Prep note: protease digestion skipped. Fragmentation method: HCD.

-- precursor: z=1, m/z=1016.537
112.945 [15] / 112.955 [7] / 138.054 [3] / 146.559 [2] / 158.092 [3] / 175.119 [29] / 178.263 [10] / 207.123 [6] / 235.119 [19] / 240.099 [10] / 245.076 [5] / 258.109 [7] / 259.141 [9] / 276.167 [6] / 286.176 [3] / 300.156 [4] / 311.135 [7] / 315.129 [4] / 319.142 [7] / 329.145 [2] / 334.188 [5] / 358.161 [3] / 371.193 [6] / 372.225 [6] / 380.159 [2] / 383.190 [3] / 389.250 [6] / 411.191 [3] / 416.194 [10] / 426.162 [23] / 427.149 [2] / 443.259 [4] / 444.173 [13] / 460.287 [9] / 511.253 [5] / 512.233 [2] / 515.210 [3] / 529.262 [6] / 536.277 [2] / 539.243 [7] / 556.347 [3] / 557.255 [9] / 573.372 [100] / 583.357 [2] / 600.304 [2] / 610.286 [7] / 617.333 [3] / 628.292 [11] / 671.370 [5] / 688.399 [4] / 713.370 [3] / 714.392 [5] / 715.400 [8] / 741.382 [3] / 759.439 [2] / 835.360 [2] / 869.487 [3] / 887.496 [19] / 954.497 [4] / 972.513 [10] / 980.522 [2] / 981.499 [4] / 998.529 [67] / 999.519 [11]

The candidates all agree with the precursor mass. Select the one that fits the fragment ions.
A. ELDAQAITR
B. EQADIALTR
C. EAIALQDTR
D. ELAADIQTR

Candidate B, EQADIALTR. b and y ions matched to peaks: 9 for A, 14 for B, 4 for C and 4 for D.

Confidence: very high, 99%
Peak annotations: 175.12 y1, 258.11 b2, 276.17 y2, 286.18 int(ALT), 300.16 int(ADI), 315.13 int(QAD), 329.15 b3, 371.19 int(ADIA), 389.25 y3, 426.16 b4-18, 427.15 b4-17, 443.26 y4-17, 444.17 b4, 460.29 y4, 529.26 a5, 539.24 b5-18, 556.35 y5-17, 557.26 b5, 573.37 y5, 600.30 a6, 610.29 b6-18, 628.29 b6, 671.37 y6-17, 688.40 y6, 741.38 b7, 759.44 y7, 869.49 y8-18, 887.50 y8, 998.53 precursor-18, 999.52 precursor-17